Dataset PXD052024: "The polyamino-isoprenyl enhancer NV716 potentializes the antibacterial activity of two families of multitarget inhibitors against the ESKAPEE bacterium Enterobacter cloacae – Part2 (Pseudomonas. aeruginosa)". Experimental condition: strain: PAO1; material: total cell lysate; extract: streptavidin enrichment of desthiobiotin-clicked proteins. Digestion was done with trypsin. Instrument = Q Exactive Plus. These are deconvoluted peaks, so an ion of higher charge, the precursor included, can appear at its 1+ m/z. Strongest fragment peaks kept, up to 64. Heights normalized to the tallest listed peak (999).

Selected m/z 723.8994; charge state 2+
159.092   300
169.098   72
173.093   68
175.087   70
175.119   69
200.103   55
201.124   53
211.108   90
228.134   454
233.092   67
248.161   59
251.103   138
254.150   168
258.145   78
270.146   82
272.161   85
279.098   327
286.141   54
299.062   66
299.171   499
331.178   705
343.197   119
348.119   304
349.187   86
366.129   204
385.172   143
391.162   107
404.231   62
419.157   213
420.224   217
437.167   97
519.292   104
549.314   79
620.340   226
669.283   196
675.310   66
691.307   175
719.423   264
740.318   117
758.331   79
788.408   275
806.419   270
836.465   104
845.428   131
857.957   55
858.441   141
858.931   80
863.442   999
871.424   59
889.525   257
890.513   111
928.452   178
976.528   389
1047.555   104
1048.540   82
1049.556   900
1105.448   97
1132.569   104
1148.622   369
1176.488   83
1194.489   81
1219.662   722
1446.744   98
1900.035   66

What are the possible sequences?
VQAVC(cam)GLGINLFR [confident]

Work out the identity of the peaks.
175.119 = y(1), 211.108 = b(2)-NH3, 228.134 = b(2), 299.171 = b(3), 549.314 = y(4), 719.423 = y(6), 889.525 = y(8), 1049.556 = y(9), 1148.622 = y(10), 1219.662 = y(11)

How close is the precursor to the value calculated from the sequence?
Calculated m/z 723.8979 implies an error of +2.0 ppm.

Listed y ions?
y1, y4, y6, y8, y9, y10 and y11.

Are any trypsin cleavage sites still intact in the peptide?
Missed cleavages: none.

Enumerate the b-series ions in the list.
b2 and b3.